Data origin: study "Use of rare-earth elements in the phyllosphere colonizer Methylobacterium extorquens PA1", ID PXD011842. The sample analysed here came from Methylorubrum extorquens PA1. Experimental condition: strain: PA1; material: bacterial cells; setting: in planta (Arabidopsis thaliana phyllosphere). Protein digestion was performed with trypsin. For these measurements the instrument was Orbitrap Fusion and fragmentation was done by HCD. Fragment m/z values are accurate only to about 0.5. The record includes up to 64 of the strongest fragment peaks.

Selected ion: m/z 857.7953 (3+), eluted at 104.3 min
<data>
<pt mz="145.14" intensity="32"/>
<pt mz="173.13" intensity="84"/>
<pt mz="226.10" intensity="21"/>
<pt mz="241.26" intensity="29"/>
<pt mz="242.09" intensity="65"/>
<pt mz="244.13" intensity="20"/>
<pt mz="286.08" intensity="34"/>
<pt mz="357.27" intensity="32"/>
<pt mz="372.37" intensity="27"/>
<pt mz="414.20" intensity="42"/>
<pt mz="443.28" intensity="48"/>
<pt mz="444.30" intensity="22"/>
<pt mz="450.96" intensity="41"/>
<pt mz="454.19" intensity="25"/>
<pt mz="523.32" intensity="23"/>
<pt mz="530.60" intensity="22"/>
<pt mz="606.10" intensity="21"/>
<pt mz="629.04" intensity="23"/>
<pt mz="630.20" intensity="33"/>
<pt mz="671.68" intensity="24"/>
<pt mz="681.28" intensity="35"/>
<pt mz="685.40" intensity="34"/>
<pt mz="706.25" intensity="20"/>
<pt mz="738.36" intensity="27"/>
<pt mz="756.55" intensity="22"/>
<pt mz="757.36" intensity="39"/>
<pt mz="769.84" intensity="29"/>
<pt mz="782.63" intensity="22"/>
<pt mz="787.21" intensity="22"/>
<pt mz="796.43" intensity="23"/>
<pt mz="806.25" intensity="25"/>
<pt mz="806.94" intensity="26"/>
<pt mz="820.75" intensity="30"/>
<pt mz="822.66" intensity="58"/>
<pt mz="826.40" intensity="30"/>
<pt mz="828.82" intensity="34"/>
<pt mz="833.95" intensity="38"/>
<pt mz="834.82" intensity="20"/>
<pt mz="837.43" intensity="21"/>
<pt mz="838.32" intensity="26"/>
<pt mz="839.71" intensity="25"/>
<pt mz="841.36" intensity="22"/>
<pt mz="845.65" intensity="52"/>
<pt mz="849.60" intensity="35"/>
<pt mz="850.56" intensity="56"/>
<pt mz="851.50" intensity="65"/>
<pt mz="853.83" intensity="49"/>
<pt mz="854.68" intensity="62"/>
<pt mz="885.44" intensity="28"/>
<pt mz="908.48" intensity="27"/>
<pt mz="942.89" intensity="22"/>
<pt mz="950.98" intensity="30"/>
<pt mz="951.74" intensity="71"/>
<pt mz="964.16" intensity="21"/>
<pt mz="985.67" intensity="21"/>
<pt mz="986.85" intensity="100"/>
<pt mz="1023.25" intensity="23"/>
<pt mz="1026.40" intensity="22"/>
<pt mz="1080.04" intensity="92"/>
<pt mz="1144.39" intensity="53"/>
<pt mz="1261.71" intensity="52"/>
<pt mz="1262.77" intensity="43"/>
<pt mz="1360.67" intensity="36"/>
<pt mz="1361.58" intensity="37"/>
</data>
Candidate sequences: {"TALQDAASVAGLLVTTEAMVADAPKK": "secure"}
Modified residues: none
Theoretical neutral mass: 2570.3626 Da
Mass error: +0.6 ppm
Bonds covered: 12 of 25
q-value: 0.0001
Neutral mass: 2570.364 Da
Residues the ladder does not order: T1-A2, D5-A6, S8-A10, G11-L13, E17-D22, P24-K26
Labelled peaks:
- 372.37: y3
- 443.28: y4
- 1261.71: y12
- 1360.67: y13
- 681.28: y13(2+)
- 454.19: y13(3+)
- 822.66: y16(2+)
- 950.98: y19(2+)
- 986.85: y20(2+)
- 1080.04: y22(2+)
- 173.13: b2
- 286.08: b3
- 414.20: b4
- 706.25: b15(2+)
- 757.36: b16(2+)
- 841.36: y8-H2O
- 145.14: a2
- 1262.77: y12 M+1
- 1361.58: y13 M+1